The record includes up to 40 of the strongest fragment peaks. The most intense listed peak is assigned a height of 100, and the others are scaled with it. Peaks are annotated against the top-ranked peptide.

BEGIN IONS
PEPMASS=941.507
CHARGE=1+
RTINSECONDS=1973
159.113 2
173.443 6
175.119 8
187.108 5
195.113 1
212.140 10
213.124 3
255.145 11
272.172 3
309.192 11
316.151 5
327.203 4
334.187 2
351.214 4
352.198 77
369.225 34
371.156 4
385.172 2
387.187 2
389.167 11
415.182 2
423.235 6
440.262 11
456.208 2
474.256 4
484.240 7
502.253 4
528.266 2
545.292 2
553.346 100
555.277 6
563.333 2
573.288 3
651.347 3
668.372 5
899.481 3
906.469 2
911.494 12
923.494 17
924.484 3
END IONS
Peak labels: y1 +R (175.119), y2 +P (272.172), y3 +P (369.225), y4 +A (440.262), y5 +L (553.346), y6 +D (668.372), b2 +SV (187.108), b4 +SD (389.167), b5 +L (502.253), b6 +A (573.288), y3-H2O (351.214), y4-NH3 (423.235), y6-NH3 (651.347), b4-H2O (371.156), b5-H2O (484.240), b6-H2O (555.277), a2 (159.113), a5 (474.256), a6 (545.292), p-H2O (923.494), p-NH3 (924.484), internal PP (195.113), internal SDL (316.151), internal SDLA (387.187)
Candidate sequences:
1) SVSDLAPPR (prob. 0.99)
Elemental formula: C40H68N12O14; Matched intensity: 63%; Bond coverage: 7 of 8; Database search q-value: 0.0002; Stretches of unproven order: S1-V2

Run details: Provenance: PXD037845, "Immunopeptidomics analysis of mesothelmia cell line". The sample analysed here came from Homo sapiens. Enzyme: none (no digestion step). Acquisition was done on Orbitrap Fusion.